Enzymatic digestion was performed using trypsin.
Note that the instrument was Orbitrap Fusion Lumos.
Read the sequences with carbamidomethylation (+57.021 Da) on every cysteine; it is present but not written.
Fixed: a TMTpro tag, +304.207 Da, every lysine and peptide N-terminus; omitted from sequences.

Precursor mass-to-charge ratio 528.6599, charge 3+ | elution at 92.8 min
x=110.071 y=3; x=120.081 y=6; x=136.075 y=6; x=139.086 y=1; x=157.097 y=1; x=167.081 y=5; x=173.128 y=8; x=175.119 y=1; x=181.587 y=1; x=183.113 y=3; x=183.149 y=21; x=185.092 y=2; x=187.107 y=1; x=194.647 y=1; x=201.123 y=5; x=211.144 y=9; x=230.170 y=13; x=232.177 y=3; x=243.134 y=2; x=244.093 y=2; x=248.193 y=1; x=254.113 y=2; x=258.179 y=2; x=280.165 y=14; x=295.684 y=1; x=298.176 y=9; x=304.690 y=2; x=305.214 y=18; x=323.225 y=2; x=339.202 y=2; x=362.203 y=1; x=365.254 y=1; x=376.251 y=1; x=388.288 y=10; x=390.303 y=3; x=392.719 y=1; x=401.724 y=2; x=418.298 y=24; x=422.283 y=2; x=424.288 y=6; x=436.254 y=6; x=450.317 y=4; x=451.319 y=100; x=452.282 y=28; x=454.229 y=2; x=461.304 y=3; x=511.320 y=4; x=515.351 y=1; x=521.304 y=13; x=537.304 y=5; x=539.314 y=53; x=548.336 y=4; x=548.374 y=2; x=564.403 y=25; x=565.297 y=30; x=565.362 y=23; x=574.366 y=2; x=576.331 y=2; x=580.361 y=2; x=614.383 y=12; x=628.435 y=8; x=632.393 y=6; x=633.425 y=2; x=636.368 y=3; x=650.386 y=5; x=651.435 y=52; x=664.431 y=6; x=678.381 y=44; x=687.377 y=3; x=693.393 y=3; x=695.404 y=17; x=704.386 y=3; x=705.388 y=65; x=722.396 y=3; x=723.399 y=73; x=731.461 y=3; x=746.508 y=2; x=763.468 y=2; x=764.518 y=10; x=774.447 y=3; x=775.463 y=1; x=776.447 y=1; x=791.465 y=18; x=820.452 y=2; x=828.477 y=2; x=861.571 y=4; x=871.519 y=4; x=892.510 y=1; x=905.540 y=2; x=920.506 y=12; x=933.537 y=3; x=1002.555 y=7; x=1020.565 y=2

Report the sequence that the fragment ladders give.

Taking the precursor at m/z 528.6599 with its charge of 3+, we get a neutral mass of 1582.958 Da.

The y series goes from the C-terminus, and its starting value is water plus a proton (19.018):
y1 451.319: +432.301 = K(+304.21)
y2 564.403: +113.084 = L/I
y3 651.435: +87.032 = S
y4 764.518: +113.083 = L/I
y5 861.571: +97.053 = P
The whole peptide (MH+) lies 722.39 above the last y ion, matching unidentified residues

b series, read from the N-terminus, starting from a proton (1.007):
b1 452.282: +451.275 = F with the terminal +304.21
b2 539.314: +87.032 = S
b3 636.368: +97.054 = P
b4 723.399: +87.031 = S
b5 820.452: +97.053 = P
b6 933.537: +113.085 = L/I
b7 1020.565: +87.028 = S
Subtract the last b ion from the whole peptide (MH+, less water): 545.39 = tentatively K(+304.21) + L/I, order unknown

The peptide in the match is FSPSPLSIK, at 1582.958 Da by calculation. The ladders do not distinguish L from I.

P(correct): 99%
Explained peaks:
ion	m/z
imm(F)	120.081
int SP-CO	157.097
int SP-H2O	167.081
int LS-CO	173.128
int LS-H2O	183.113
int PL-CO	183.149
int SP	185.092
int LS	201.123
int PL	211.144
int SPL-H2O	280.165
int SPL	298.176
intact tag	305.214
y5-H2O++	422.283
a1	424.288
y1	451.319
b1	452.282
a2	511.320
b2-H2O	521.304
b2	539.314
y2	564.403
y3-H2O	633.425
b3	636.368
y3	651.435
a4	695.404
b4-H2O	705.388
b4	723.399
y4-H2O	746.508
y4	764.518
b5	820.452
y5	861.571
a6	905.540
b6	933.537
b7-H2O	1002.555
b7	1020.565